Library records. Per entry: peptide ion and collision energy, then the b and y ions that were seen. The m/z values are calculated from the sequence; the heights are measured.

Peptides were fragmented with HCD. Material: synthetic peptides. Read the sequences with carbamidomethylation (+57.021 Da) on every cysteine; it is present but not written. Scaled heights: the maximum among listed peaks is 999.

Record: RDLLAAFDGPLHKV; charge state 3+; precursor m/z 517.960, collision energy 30
118.086,"120" y1
246.181,"130" y2
297.192,"40" y5²⁺
320.692,"80" b6²⁺
325.703,"310" y6²⁺
383.240,"150" y3
385.219,"100" b3
456.751,"140" y8²⁺
492.269,"90" y9²⁺
498.303,"340" b4
569.341,"669" b5
593.377,"120" y5
640.378,"999" b6
650.398,"370" y6
653.849,"60" b12²⁺
717.896,"50" b13²⁺
765.425,"390" y7
787.446,"90" b7
902.473,"170" b8
912.494,"170" y8
959.495,"80" b9
983.531,"60" y9
1169.631,"40" b11

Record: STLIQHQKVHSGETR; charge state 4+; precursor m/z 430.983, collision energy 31
175.119,"90" y1
189.087,"380" b2
276.167,"120" y2
302.171,"30" b3
343.664,"290" y6²⁺
393.199,"80" y7²⁺
393.539,"270" y10³⁺
405.209,"40" y3
436.225,"170" y11³⁺
457.246,"140" y8²⁺
462.231,"340" y4
473.920,"739" y12³⁺
511.615,"999" y13³⁺
521.275,"180" y9²⁺
545.297,"250" y14³⁺
549.263,"599" y5
589.805,"919" y10²⁺
653.834,"330" y11²⁺
686.322,"380" y6
710.376,"160" y12²⁺
785.390,"160" y7
913.485,"160" y8
1041.544,"80" y9

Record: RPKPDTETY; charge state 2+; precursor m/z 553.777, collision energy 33
182.081,"310" y1
254.161,"340" b2
283.129,"679" y2
348.195,"40" b6²⁺
382.256,"220" b3
412.717,"400" b7²⁺
463.241,"999" b8²⁺
594.336,"360" b5
695.383,"200" b6
725.299,"120" y6
824.426,"869" b7
853.394,"110" y7
925.474,"250" b8